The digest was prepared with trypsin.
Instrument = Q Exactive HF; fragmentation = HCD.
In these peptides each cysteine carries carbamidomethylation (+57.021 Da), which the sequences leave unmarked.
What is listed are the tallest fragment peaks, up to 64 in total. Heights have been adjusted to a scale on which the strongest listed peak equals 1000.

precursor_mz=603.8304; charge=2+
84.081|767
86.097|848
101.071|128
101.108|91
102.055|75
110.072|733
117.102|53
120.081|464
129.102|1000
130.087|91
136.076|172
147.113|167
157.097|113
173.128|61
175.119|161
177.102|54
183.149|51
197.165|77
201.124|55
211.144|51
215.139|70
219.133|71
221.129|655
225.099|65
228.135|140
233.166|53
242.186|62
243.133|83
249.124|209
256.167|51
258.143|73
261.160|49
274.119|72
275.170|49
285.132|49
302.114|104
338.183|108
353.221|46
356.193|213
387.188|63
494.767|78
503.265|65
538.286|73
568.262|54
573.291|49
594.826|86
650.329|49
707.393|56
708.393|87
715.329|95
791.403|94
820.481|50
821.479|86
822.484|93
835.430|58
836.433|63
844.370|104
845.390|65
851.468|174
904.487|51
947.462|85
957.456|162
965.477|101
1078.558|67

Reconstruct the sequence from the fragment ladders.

The uncharged mass of the precursor at m/z 603.8304 (2+) is 1205.646 Da.

y ions read from the C-terminal end; the starting point is water plus a proton (19.018):
y2 219.133: +200.115 = possibly L/I + S, or T + V
y3 356.193: +137.060 = H
y4 503.265: +147.072 = F
y5 650.329: +147.064 = F
y7 836.433: +186.104 = possibly S + V
y8 965.477: +129.044 = E
y9 1078.558: +113.081 = L/I
How far from the last y ion to MH+? 128.10 = K

b fragments, read from the N-terminus, starting with one proton (1.007):
b2 242.186: +241.179 = possibly K + L/I
b(n) 851.468: +609.282 = residues left unassigned
Final b -> MH+ less water: 337.17 = residues left unassigned

What the steps support is KLE<186.104>FFH<200.115>; they leave the rest open. Any L could be I.

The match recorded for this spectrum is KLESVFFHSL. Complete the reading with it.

186.104 = SV (calculated 186.100)
200.115 = SL (calculated 200.116)
Whole peptide: calculated 1205.644 Da, measured 1205.646.

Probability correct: 0.99
Peak assignments:
| m/z | ion |
|---|---|
| 84.08 | imm. K-NH3 |
| 86.10 | imm. L/I |
| 101.11 | a1 |
| 102.06 | imm. E |
| 110.07 | imm. H |
| 120.08 | imm. F |
| 201.12 | y2-H2O |
| 219.13 | y2 |
| 242.19 | b2 |
| 338.18 | y3-H2O |
| 353.22 | b3-H2O |
| 356.19 | y3 |
| 494.77 | b8 2+ |
| 503.27 | y4 |
| 538.29 | b9 2+ |
| 594.83 | precursor-H2O 2+ |
| 650.33 | y5 |
| 836.43 | y7 |
| 851.47 | b7 |
| 947.46 | y8-H2O |
| 965.48 | y8 |
| 1078.56 | y9 |